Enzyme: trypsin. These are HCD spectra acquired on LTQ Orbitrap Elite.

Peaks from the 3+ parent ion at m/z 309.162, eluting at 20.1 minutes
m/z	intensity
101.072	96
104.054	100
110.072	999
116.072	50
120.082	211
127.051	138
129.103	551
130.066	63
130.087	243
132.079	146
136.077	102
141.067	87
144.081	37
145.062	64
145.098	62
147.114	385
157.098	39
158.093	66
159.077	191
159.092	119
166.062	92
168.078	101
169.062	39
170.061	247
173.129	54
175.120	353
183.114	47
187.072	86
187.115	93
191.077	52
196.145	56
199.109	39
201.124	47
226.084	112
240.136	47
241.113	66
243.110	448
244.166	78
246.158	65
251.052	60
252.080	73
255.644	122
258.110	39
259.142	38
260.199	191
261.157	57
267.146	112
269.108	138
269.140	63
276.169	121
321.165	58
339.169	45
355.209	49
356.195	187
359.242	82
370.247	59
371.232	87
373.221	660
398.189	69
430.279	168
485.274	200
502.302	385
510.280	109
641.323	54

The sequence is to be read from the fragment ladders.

Neutral mass 924.464 Da (precursor m/z 309.162, 3+).

With water plus a proton (19.018) as the starting point, the y ladder from the C-terminus reads:
y1 175.120: +156.102 = R
y2 276.169: +101.049 = T
y3 373.221: +97.052 = P
y4 510.280: +137.059 = H
y5 641.323: +131.043 = M
MH+ exceeds the last y ion by 284.15, corresponding to a gap consistent with Q + R

Sequence with mass gaps: [284.15 Da]MHPTR.

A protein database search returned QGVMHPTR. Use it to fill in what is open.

QGV accounts for the 284.15 gap (calc. 284.148).
Calculated mass 924.460 Da; observed 924.464 Da.

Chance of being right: 0.99
Explained peaks:
101.072,a_1
104.054,imm M
110.072,imm H
158.093,a_2
168.078,b_2-H2O
169.062,b_2-NH3
175.120,y_1
187.115,y_3 2+
255.644,y_4 2+
259.142,y_2-NH3
267.146,b_3-H2O
276.169,y_2
321.165,y_5 2+
355.209,y_3-H2O
356.195,y_3-NH3
373.221,y_3
398.189,b_4-H2O
510.280,y_4
641.323,y_5